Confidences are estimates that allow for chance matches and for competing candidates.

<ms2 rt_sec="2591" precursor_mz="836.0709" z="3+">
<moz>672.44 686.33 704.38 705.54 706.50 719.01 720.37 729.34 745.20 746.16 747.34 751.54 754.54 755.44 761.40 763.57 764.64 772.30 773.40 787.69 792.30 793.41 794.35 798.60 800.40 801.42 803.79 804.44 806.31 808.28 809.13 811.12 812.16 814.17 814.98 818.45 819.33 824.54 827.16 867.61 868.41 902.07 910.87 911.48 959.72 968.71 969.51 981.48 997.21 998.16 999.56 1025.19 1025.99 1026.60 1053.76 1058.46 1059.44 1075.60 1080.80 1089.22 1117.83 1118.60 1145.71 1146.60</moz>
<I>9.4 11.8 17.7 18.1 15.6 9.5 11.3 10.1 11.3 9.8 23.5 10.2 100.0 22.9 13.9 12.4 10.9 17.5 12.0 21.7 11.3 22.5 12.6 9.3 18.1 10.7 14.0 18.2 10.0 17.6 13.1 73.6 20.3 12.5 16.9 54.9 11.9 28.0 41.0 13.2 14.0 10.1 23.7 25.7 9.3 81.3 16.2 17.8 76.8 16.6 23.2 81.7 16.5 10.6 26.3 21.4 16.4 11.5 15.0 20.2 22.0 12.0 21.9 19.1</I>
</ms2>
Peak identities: 754.54 (y13^2), 1025.19 (y18^2), 968.71 (y17^2), 811.12 (y14^2), 999.56 (b11), 1117.83 (y20^2), 1058.46 (y9), 1089.22 (y19^2), 704.38 (y6), 1059.44 (y9 M+1), 867.61 (y15^2), 686.33 (b8 or y6-H2O), 902.07 (b18^2 or y16-H2O^2)
Matches: {"AGSGGQLDSILPHQSPAWGPWGC(+57.02)K": "99%"}
PTMs: carbamidomethylation on C23; Calculated mass: 2505.1859 Da; Precursor error: +2.0 ppm; Termini: one end was not made by the enzyme; Order taken from the database: A1-G4, D8-S9, P12-S15, P16-W18, G19-K24

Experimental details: Sample details: run type: standard; material: synthetic tryptic peptide pool. Note that the data were acquired on Orbitrap Fusion ETD with CID fragmentation. The fragment scans are low resolution (about ±0.5 m/z). Material: synthetic peptides.